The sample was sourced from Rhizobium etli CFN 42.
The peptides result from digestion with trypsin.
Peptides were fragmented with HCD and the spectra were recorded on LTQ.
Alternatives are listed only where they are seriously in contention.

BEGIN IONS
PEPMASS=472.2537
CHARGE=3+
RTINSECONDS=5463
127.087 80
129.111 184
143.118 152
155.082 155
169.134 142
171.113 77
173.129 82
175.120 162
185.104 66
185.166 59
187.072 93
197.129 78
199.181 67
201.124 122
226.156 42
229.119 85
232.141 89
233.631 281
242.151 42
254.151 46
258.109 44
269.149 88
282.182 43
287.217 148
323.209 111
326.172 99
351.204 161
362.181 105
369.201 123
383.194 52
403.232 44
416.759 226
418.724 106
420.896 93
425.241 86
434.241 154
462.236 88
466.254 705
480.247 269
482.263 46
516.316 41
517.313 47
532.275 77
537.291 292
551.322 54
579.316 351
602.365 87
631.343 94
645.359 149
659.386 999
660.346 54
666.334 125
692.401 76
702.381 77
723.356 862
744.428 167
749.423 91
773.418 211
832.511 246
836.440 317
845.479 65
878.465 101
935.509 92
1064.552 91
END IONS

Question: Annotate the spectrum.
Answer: 175.120 = y1 +R, 232.141 = y2 +G, 369.201 = y3 +H, 185.104 = y3++, 466.254 = y4 +P, 233.631 = y4++, 537.291 = y5 +A, 269.149 = y5++, 666.334 = y6 +E, 723.356 = y7 +G, 362.181 = y7++, 836.440 = y8 +I, 418.724 = y8++, 935.509 = y9 +V, 1064.552 = y10 +E, 420.896 = y12+++ +PV, 155.082 = b2 +PG, 351.204 = b4 +PV, 480.247 = b5 +E, 579.316 = b6 +V, 692.401 = b7 +I, 749.423 = b8 +G, 878.465 = b9 +E, 462.236 = b5-H2O, 127.087 = a2, 323.209 = a4, 551.322 = a6, 143.118 = IG-CO internal, 169.134 = PV-CO internal, 171.113 = IG internal, 187.072 = GE internal, 197.129 = PV internal, 201.124 = VE-CO internal, 229.119 = VE internal, 254.151 = GPV internal, 258.109 = GEA internal, 326.172 = PVE internal, 383.194 = GPVE internal, 425.241 = PVEV internal

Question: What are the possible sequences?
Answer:
  PGPVEVIGEAPHGR (confidence 99%)